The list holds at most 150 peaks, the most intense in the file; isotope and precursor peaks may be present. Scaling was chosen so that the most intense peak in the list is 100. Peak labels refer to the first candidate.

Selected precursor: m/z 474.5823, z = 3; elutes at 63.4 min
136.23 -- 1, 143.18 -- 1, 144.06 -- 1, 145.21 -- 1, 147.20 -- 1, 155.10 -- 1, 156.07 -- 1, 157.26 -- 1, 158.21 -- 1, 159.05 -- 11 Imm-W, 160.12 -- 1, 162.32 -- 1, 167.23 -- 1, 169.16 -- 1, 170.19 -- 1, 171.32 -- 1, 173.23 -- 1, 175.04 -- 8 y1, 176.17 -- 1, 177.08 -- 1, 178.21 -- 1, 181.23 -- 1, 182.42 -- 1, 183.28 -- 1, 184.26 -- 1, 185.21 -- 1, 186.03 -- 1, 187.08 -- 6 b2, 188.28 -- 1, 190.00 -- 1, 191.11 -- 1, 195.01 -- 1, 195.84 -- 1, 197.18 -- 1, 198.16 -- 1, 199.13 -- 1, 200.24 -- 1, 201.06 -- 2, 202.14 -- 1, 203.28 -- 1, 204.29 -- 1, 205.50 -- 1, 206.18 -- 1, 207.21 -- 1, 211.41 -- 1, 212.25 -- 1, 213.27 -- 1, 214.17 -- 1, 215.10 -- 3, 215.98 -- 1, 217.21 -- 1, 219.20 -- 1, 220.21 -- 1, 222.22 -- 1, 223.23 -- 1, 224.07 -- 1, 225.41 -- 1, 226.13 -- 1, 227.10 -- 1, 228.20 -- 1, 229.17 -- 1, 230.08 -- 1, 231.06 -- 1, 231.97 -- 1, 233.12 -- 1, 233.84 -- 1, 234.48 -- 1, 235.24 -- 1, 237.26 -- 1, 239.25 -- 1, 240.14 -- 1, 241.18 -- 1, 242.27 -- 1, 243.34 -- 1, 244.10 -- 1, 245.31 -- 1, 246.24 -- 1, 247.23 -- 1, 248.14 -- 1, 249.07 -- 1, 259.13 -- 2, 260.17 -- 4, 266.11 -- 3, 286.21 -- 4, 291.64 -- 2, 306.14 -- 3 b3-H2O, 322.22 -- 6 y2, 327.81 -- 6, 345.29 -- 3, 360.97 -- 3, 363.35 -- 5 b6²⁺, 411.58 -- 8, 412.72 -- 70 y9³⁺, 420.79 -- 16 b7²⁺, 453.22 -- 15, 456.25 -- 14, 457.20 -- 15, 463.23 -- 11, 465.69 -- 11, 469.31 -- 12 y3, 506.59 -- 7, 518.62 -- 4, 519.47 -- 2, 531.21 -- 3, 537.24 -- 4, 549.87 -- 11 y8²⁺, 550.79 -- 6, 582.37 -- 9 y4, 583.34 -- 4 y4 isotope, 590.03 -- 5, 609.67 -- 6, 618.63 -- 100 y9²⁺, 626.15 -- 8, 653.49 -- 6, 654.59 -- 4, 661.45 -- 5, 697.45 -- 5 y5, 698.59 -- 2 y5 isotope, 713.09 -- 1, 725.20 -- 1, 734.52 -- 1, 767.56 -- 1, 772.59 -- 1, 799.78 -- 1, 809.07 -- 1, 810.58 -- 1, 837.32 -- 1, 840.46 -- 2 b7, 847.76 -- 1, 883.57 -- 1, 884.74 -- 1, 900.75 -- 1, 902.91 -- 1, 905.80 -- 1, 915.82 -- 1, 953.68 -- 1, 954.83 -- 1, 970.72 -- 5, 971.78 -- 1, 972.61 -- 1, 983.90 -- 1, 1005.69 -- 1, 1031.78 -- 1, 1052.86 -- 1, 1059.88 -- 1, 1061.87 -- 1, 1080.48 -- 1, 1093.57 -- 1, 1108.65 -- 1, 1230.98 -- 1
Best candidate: SVHKSWDIFFR
Confidence: 99%
Close rivals: n/a
PTMs: none
Formula: C68H96N18O16
Monoisotopic mass: 1420.7252 Da
Precursor mass error: -0.1 ppm
Explained intensity: 55%
Backbone bonds with an ion: 7 of 10

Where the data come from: Digestion enzyme: trypsin. Fragment masses are of low resolution, good to about 0.5 m/z.